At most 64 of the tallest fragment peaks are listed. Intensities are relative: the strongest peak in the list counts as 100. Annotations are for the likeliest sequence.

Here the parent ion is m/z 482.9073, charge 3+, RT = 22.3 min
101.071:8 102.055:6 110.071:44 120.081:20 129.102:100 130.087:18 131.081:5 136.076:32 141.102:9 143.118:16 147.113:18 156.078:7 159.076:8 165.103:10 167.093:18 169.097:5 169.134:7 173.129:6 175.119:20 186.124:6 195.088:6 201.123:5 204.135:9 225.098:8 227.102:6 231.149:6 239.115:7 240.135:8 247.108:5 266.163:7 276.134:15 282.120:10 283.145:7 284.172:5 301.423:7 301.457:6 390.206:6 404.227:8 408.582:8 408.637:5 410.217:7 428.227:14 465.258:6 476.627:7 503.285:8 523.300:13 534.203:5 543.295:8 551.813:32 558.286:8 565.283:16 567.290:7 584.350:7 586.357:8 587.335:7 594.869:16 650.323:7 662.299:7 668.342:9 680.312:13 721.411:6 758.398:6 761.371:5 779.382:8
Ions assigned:
y1 +K: 147.113
y2 +H: 284.172
y4 +SG: 428.227
y5 +H: 565.283
y5^2+: 283.145
y6 +N[Deamidated]: 680.312
y7 +V: 779.382
b3 +KFQ: 404.227
b4 +Y: 567.290
b5 +T: 668.342
y1-H2O: 129.102
y1-NH3: 130.087
y2-H2O: 266.163
y4-H2O: 410.217
y6-H2O: 662.299
y7-H2O: 761.371
b5-H2O: 650.323
internal HSG: 282.120
imm. Q: 101.071
imm. H: 110.071
imm. F: 120.081
imm. Y: 136.076
Shortlist:
  KFQYTVN[Deamidated]HSGHK 99%
PTMs: deamidation on N7
Calculated mass: 1445.7052 Da
Explained intensity: 50%
Bonds covered: 8 of 11
Precursor neutral mass: 1445.700 Da
Order taken from the database: K1-Q3, S9-G10

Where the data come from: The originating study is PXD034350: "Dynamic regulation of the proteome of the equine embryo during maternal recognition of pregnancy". Organism: Equus caballus. The sample: material: embryo (conceptus). Proteolytic enzyme: trypsin. The mass spectrometer used was Q Exactive HF, with HCD as the fragmentation method.